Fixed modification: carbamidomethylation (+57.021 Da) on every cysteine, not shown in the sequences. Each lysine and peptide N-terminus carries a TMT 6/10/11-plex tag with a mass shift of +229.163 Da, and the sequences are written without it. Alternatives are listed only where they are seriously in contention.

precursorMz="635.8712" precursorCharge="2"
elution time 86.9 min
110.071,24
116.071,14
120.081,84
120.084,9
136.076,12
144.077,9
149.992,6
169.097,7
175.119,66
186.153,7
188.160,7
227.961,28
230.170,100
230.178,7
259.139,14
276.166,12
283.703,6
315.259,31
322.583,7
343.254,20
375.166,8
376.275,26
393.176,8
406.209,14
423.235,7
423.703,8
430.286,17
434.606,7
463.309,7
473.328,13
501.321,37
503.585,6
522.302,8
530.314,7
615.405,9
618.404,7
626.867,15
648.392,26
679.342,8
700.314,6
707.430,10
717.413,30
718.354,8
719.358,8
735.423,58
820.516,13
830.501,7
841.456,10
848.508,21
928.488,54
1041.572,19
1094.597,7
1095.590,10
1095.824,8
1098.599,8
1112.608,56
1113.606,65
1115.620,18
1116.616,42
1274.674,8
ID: LSAFSIFTR
Reliability: very high, 99%
Modifications: only the fixed ones
Intensity explained: 57%
Peak annotations:
Imm-F 120.081
y1 175.119
intact tag 230.170
y2-NH3 259.139
y2 276.166
a1 315.259
b1 343.254
internal SAFS 393.176
y3-NH3 406.209
y3 423.235
b2 430.286
a3 473.328
b3 501.321
parent-H2O++ 626.867
b4 648.392
a5 707.430
b5-H2O 717.413
b5 735.423
a6 820.516
b6-H2O 830.501
y7 841.456
b6 848.508
y8 928.488

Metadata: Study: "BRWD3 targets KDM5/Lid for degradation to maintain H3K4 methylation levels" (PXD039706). The sample was taken from Drosophila melanogaster. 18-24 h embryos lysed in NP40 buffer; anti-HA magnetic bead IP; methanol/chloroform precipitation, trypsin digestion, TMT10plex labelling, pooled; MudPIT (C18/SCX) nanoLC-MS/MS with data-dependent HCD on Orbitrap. Digestion protease: trypsin. Fragment spectra were generated by HCD and measured on Orbitrap Fusion.